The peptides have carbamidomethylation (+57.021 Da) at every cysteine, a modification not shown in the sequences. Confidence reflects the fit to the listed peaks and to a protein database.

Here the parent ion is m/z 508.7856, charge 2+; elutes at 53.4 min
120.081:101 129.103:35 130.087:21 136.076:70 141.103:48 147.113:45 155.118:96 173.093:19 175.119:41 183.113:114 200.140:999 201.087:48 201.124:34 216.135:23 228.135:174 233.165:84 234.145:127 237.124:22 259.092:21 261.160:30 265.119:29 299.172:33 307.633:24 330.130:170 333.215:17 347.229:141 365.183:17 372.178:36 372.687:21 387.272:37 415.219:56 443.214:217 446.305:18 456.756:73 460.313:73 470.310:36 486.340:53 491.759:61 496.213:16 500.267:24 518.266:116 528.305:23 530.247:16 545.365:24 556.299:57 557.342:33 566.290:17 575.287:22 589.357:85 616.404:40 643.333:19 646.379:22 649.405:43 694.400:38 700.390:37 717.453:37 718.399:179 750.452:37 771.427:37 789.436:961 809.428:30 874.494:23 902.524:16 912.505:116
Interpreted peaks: 147.113 y1 | 234.145 y2 | 347.229 y3 | 460.313 y4 | 589.357 y5 | 718.399 y6 | 789.436 y7 | 902.524 y8 | 228.135 b2 | 299.172 b3 | 129.103 y1-H2O | 130.087 y1-NH3 | 216.135 y2-H2O | 700.390 y6-H2O | 771.427 y7-H2O | 200.140 a2 | 500.267 precursor-NH3++ | 173.093 int. AE-CO | 183.113 int. IS-H2O | 201.087 int. AE | 201.124 int. IS | 259.092 int. EE | 330.130 int. AEE | 372.178 int. EEI | 443.214 int. IAEE
First choice: NIAEEIISK
Posterior probability: 0.99
Mods: none
Calculated monoisotopic mass: 1015.5550 Da
Backbone bonds with an ion: 8 of 8
Order not fixed by the main ion series: none
Likely co-fragmented peptide: HKDDIYTYVVLR, 3+, precursor 507.94. Ions: 175.119 y1 | 387.272 y3 | 486.340 y4 | 496.213 b4 | 649.405 y5 | 750.452 y6

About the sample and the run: organism=Moorella thermoacetica ATCC 39073. Conditions of this sample: strain: ATCC 39073. Proteins were cut into peptides with trypsin. These are HCD spectra acquired on Orbitrap Fusion Lumos.